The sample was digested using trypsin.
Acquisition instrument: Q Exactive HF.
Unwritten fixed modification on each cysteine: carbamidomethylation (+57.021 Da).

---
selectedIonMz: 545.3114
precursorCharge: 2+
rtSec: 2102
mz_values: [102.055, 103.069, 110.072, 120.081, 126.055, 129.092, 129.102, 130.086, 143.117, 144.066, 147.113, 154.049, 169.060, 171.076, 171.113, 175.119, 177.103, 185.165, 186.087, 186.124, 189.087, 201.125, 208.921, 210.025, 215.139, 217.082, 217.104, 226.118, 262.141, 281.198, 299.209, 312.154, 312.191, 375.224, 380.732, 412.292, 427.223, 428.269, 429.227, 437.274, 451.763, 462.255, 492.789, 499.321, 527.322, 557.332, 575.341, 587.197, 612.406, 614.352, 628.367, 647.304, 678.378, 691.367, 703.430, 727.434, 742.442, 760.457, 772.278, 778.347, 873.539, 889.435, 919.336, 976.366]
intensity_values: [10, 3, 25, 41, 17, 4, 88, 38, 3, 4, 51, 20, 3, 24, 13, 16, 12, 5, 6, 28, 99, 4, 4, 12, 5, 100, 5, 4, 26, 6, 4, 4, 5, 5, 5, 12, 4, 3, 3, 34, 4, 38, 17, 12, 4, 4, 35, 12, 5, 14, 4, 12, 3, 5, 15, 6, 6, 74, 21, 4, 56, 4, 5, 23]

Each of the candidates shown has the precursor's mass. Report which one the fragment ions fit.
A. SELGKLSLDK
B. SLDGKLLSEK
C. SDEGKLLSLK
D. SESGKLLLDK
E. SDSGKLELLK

A: SELGKLSLDK.

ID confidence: confident
Interpreted peaks:
147.11: y1
262.14: y2
375.22: y3
462.26: y4
575.34: y5
703.43: y6
760.46: y7
380.73: y7++
873.54: y8
437.27: y8++
217.08: b2
628.37: b6
129.10: y1-H2O
130.09: y1-NH3
557.33: y5-H2O
742.44: y7-H2O
428.27: y8-H2O++
492.79: y9-H2O++
312.15: b3-H2O
189.09: a2
143.12: LG-CO internal
171.11: LG internal
186.12: GK internal
201.13: LS internal
299.21: LGK internal
412.29: LGKL internal
102.06: Imm-E